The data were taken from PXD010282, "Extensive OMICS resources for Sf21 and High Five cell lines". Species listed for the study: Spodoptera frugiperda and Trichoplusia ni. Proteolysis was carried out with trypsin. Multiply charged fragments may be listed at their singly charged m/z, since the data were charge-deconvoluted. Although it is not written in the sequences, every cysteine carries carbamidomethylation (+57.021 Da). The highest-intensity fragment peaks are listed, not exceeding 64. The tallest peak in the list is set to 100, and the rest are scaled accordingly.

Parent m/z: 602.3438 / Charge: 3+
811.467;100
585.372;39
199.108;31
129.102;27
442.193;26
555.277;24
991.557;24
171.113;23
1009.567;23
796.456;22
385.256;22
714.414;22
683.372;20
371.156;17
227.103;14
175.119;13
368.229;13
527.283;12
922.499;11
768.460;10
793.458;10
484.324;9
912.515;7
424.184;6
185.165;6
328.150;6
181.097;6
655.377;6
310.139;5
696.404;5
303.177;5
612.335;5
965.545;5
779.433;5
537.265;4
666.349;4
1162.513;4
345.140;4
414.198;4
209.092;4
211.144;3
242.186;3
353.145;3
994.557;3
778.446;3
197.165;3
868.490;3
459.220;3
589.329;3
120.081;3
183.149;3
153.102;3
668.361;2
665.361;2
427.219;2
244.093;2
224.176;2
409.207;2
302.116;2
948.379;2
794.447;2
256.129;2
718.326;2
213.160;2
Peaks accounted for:
* 175.12 = y1+
* 385.26 = y3+
* 484.32 = y4+
* 585.37 = y5+
* 714.41 = y6+
* 811.47 = y7+
* 912.52 = y8+
* 1009.57 = y9+
* 242.19 = b2+
* 612.34 = b6+
* 683.37 = b7+
* 796.46 = b8+
* 994.56 = b10+
* 368.23 = y3-NH3+
* 696.40 = y6-H2O+
* 793.46 = y7-H2O+
* 794.45 = y7-NH3+
* 991.56 = y9-H2O+
* 224.18 = b2-H2O+
* 665.36 = b7-H2O+
* 666.35 = b7-NH3+
* 778.45 = b8-H2O+
* 779.43 = b8-NH3+
* 655.38 = a7+
* 768.46 = a8+
* 171.11 = internal PT-CO
* 181.10 = internal PT-H2O
* 183.15 = internal LP-CO
* 199.11 = internal PT
* 209.09 = internal PE-H2O
* 211.14 = internal LP
* 227.10 = internal PE
* 244.09 = internal GDA
* 256.13 = internal PTG
* 310.14 = internal TPE-H2O
* 328.15 = internal TPE
* 345.14 = internal TGDA
* 371.16 = internal PTGD
* 427.22 = internal PETV
* 442.19 = internal PTGDA
* 555.28 = internal PTGDAI
Peptide call: KLPTGDAIPTPETVPLR - very strong, 99%
Formula: C81H137N21O25; Calculated monoisotopic mass: 1804.0094 Da; Error: +0.1 ppm; Explained intensity: 82%; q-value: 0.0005; Neutral mass: 1804.010 Da; Termini: one end was not made by the enzyme; Order not fixed by the main ion series: K1-L2, P3-D6, P15-L16